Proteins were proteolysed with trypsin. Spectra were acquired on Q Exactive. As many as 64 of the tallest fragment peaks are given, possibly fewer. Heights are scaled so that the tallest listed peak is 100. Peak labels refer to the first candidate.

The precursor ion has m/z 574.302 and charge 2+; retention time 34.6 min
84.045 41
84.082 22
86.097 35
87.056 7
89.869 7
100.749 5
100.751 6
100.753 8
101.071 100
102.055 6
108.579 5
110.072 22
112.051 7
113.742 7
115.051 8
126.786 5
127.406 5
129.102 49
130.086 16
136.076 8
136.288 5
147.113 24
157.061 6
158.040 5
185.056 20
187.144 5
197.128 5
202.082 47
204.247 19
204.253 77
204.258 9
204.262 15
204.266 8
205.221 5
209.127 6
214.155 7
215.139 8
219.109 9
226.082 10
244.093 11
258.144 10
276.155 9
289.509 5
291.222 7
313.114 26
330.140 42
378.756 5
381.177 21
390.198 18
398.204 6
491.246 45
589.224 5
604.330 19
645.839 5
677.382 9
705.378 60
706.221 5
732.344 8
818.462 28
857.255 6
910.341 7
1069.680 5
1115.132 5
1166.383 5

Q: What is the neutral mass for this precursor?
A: Multiplying (m/z − 1.00728) by 2 gives a neutral mass of 1146.589 Da.

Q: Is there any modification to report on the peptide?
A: None.

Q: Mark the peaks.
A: 147.113 is y1+; 276.155 is y2+; 390.198 is y3+; 491.246 is y4+; 604.330 is y5+; 705.378 is y6+; 818.462 is y7+; 202.082 is b2+; 330.140 is b3+; 129.102 is y1-H2O+; 130.086 is y1-NH3+; 258.144 is y2-H2O+; 185.056 is b2-NH3+; 313.114 is b3-NH3+; 84.045 is Imm-E-H2O; 84.082 is Imm-K-NH3; 86.097 is Imm-L/I; 87.056 is Imm-N; 101.071 is Imm-Q; 102.055 is Imm-E

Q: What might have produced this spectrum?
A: SNQITITNEK
Confidence: confident

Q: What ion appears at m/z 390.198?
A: The signal at m/z 390.198 corresponds to y3+, namely the last 3 residues (NEK), charge 1+.

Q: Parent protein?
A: Heat shock 70 kDa protein (AK812_SmicGene39393, A0A1Q9CBC6, Symbiodinium microadriaticum), residues 2487 to 2496 (shared; other genes: 4).